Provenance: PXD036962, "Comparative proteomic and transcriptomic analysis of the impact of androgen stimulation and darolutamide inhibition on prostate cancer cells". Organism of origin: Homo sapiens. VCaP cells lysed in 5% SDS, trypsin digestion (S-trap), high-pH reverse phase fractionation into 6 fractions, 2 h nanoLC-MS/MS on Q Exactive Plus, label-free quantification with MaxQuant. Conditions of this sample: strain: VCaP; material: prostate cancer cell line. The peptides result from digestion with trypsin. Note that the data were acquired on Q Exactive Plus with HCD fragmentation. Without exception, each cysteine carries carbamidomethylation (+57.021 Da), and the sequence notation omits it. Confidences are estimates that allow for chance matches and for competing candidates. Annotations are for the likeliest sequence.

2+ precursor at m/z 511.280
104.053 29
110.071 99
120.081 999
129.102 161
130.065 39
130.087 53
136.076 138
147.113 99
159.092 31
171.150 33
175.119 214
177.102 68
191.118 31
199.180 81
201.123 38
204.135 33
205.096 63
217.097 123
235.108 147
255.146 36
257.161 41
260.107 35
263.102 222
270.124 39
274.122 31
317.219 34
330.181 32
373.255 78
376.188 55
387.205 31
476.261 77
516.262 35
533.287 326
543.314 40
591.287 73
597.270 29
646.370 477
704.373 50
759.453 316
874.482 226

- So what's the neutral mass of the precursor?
  The expression (m/z − 1.00728) × 2 evaluates to 1020.545 Da.

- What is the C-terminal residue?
  R, that is, arginine.

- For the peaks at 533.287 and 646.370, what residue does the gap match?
  Delta = 113.083; match: leucine or isoleucine (L/I) (residue mass 113.084).

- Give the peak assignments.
  175.12 y1, 373.26 y3, 533.29 y4, 646.37 y5, 759.45 y6, 874.48 y7, 263.10 b2, 376.19 b3, 257.16 y2-NH3, 516.26 y4-NH3, 235.11 a2, 260.11 internal-CV, 274.12 internal-LC, 387.21 internal-ILC, 120.08 Imm-F

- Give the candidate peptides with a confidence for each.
  FDILCVVR (firm, 99%)

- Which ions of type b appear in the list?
  b2 and b3.